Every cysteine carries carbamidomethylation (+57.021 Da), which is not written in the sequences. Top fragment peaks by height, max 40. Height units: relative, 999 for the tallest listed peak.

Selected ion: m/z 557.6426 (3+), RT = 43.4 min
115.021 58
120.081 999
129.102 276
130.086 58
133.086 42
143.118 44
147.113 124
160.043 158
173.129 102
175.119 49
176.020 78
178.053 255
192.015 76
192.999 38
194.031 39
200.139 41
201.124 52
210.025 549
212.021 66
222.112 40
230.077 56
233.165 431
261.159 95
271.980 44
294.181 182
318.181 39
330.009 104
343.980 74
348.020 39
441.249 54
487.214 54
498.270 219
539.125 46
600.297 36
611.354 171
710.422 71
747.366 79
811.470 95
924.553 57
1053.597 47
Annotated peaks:
- immonium F, 120.081
- y1-H2O, 129.102
- y1-NH3, 130.086
- y1, 147.113
- TV-CO internal, 173.129
- TV internal, 201.124
- ND internal, 230.077
- a2, 233.165
- b2, 261.159
- y2, 294.181
- IGF internal, 318.181
- y3, 441.249
- NDKE internal, 487.214
- y4, 498.270
- y5, 611.354
- y6, 710.422
- b6, 747.366
- y7, 811.470
- y8, 924.553
- y9, 1053.597
Proposed peptides:
- FINDKEITVIGFFK (prob. 99%)
Mods: none | Formula: C81H123N17O21 | Explained intensity: 63% | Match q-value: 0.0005 | Observed mass: 1669.906 Da | Residues the ladder does not order: F1-I2, N3-K5

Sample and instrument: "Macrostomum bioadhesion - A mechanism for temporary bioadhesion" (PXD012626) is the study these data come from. The origin of the sample is Macrostomum lignano. Sample details: strain: DV1; material: adhesive footprints. The sample was digested using trypsin. Acquisition: HCD on Q Exactive.